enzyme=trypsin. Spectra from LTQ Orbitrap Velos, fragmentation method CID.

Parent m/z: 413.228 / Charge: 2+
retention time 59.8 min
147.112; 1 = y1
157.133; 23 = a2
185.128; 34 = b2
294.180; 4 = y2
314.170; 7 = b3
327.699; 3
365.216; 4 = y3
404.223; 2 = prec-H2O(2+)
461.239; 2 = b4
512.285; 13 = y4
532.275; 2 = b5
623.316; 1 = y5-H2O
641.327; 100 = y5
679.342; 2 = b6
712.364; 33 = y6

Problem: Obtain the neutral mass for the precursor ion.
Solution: (m/z − 1.00728) × 2 = 824.441 Da.

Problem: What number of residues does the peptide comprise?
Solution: The peptide has 7 residues.

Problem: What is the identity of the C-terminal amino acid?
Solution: Lysine, written K.

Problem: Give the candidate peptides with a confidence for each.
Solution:
#1 IAEFAFK, secure

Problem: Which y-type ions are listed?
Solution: y1, y2, y3, y4, y5 and y6.

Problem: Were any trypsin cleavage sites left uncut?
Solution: Zero missed sites.